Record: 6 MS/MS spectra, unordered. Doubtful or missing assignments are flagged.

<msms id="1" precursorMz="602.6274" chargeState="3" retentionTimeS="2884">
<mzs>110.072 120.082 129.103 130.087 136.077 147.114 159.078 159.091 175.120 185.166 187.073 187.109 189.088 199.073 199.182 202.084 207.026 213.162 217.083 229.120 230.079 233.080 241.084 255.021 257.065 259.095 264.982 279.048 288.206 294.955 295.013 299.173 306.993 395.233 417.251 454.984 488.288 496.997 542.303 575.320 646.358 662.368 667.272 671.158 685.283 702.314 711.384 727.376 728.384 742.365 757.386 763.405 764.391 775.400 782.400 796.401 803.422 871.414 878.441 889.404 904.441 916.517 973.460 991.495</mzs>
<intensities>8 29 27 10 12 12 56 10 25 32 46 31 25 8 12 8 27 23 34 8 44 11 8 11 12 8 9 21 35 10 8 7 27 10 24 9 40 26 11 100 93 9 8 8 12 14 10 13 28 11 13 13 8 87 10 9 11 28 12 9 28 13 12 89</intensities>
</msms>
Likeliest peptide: NN[Deamidated]STGVAGLSEEASAELR, probability 65%; alternatively N[Deamidated]NSTGVAGLSEEASAELR, probability 35%
The fragments leave the site open.
Protein match: Sarcoplasmic reticulum histidine-rich calcium-binding protein (HRC, P23327) | Protein positions: 41-58
Matched peaks, assuming the first: 175.120 is y1; 202.084 is a2; 230.079 is b2; 288.206 is y2; 417.251 is y3; 488.288 is y4; 575.320 is y5; 646.358 is y6; 685.283 is b8-17; 702.314 is b8; 757.386 is y7-18; 775.400 is y7; 904.441 is y8; 973.460 is y9-18

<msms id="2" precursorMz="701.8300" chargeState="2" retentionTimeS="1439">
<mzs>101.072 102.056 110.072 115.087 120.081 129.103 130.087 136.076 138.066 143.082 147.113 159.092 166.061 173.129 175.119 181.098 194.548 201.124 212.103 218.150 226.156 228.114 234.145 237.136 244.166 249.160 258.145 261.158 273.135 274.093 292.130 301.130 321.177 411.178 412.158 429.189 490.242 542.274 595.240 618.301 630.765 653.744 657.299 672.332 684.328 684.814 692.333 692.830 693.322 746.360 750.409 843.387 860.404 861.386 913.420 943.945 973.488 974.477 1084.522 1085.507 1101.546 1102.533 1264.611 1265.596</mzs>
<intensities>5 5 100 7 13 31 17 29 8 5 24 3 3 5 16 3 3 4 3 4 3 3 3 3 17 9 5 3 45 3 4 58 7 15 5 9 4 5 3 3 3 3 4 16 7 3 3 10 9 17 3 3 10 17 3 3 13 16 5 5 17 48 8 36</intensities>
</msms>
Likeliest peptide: HYQIN[Deamidated]QQWER, probability 99%
Chemical formula: C62H87N19O19 | Cleavages seen: 8 of 9 | Protein match: Fibronectin (FN1, P02751) | Protein positions: 58-67
Matched peaks: 101.072 is immonium Q; 102.056 is immonium E; 110.072 is immonium H; 136.076 is immonium Y; 159.092 is immonium W; 175.119 is y1; 273.135 is a2; 292.130 is internal-YQ; 301.130 is b2; 411.178 is b3-18; 412.158 is b3-17; 429.189 is b3; 490.242 is y3; 542.274 is b4; 618.301 is y4; 657.299 is b5; 692.830 is precursor-18(2+); 693.322 is precursor-17(2+); 746.360 is y5; 861.386 is y6; 913.420 is b7; 974.477 is y7; 1084.522 is y8-18; 1085.507 is y8-17; 1102.533 is y8; 1265.596 is y9

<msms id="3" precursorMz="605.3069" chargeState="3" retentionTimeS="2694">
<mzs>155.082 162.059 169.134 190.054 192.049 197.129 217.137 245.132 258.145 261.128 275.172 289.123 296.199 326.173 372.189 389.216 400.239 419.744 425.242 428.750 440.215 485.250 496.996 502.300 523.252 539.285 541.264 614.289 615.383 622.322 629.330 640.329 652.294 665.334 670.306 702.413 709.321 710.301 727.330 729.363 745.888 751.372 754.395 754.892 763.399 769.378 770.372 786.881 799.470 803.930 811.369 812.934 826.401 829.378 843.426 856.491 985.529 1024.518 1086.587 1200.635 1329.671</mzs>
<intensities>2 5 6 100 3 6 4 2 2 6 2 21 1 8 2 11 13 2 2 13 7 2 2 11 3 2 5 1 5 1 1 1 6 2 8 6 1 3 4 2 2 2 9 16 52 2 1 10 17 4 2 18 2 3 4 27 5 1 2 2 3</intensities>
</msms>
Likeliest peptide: [Acetyl]-M[Oxidation]VPVENTEGPSLLNQK, probability 99%
Chemical formula: C77H128N20O28S | Cleavages seen: 13 of 15 | Protein match: Solute carrier family 2, facilitated glucose transporter member 12 (SLC2A12, Q8TD20) | Protein positions: 1-16
Matched peaks: 155.082 is internal-GP; 162.059 is a1; 169.134 is internal-VP-28; 190.054 is b1; 197.129 is internal-VP; 258.145 is y2-17; 261.128 is a2; 275.172 is y2; 289.123 is b2; 296.199 is internal-VPV; 326.173 is internal-PVE; 372.189 is y3-17; 389.216 is y3; 400.239 is y7(2+); 419.744 is y8-18(2+); 425.242 is internal-VPVE; 428.750 is y8(2+); 440.215 is internal-PVEN; 502.300 is y4; 541.264 is internal-PVENT; 614.289 is b5; 615.383 is y5; 665.334 is y12(2+); 670.306 is internal-PVENTE; 702.413 is y6; 754.395 is y14-18(2+); 754.892 is y14-17(2+); 763.399 is y14(2+); 799.470 is y7; 803.930 is y15-18(2+); 811.369 is b7-18; 812.934 is y15(2+); 829.378 is b7; 856.491 is y8; 985.529 is y9; 1086.587 is y10; 1200.635 is y11; 1329.671 is y12

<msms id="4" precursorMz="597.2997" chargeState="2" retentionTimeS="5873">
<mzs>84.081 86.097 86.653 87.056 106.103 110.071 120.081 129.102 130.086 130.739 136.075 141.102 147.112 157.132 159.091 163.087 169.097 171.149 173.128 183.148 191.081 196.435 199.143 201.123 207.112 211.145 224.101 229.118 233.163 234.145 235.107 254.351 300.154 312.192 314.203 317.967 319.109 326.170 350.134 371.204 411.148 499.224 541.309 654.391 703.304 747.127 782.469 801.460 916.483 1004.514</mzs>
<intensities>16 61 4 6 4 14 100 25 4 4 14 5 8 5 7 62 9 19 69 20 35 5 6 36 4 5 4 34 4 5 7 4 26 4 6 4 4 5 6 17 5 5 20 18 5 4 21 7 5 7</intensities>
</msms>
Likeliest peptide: [Carbamyl]-FSDFLGLHSK, probability 99%
Chemical formula: C55H80N14O16 | Cleavages seen: 8 of 9 | Protein match: Sorting nexin-2 (SNX2, O60749) | Protein positions: 184-193
Matched peaks: 84.081 is immonium K-17; 86.097 is immonium L/I; 110.071 is immonium H; 120.081 is immonium F; 129.102 is y1-18; 130.086 is y1-17; 147.112 is y1; 163.087 is a1; 191.081 is b1; 234.145 is y2; 350.134 is internal-SDF; 371.204 is y3; 541.309 is y5; 654.391 is y6; 801.460 is y7; 916.483 is y8

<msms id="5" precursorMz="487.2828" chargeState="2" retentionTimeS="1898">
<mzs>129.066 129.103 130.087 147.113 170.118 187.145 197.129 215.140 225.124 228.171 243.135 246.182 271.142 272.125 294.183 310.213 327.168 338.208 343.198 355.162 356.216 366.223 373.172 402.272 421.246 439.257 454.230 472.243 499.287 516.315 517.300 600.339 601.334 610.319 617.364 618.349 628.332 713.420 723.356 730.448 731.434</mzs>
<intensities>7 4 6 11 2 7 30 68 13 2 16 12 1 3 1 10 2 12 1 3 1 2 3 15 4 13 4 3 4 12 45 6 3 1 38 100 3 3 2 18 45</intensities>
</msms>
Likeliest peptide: EIITN[Deamidated]GVVK, probability 99%
Chemical formula: C43H76N10O15 | Cleavages seen: 6 of 8 | Protein match: KH homology domain-containing protein 4 (KHDC4, Q7Z7F0) | Protein positions: 180-188
Matched peaks: 129.103 is y1-18; 130.087 is y1-17; 147.113 is y1; 215.140 is a2; 225.124 is b2-18; 228.171 is y2-18; 243.135 is b2; 246.182 is y2; 272.125 is internal-N[Deamidated]GV; 338.208 is b3-18; 356.216 is b3; 366.223 is y7(2+); 373.172 is internal-TN[Deamidated]GV; 402.272 is y4; 439.257 is b4-18; 517.300 is y5; 600.339 is y6-18; 618.349 is y6; 713.420 is y7-18; 731.434 is y7

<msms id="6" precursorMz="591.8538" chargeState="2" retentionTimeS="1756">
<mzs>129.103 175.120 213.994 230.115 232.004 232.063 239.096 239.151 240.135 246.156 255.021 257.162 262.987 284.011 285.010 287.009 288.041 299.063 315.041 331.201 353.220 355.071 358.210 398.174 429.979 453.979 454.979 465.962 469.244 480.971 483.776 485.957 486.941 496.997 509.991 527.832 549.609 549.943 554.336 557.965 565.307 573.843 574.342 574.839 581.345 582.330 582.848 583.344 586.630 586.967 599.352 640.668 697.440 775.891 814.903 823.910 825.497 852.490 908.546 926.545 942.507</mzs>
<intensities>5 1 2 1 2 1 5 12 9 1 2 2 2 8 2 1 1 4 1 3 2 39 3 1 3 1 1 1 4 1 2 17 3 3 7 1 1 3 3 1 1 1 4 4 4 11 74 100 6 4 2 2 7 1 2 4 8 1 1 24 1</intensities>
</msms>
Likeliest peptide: QKTQIPLQAR, probability 99%
Chemical formula: C51H91N17O15 | Cleavages seen: 6 of 9 | Protein match: Baculoviral IAP repeat-containing protein 2 (BIRC2, Q13490) | Protein positions: 498-507
Matched peaks: 175.120 is y1; 230.115 is internal-TQ; 239.151 is b2-18; 240.135 is b2-17; 246.156 is y2; 257.162 is b2; 358.210 is b3; 469.244 is b4-17; 581.345 is b5-18; 582.330 is b5-17; 582.848 is precursor-18(2+); 583.344 is precursor-17(2+); 599.352 is b5; 697.440 is y6; 825.497 is y7; 926.545 is y8

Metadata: The sample derives from Homo sapiens. Enzyme used for proteolysis: trypsin. Dissociation method: HCD.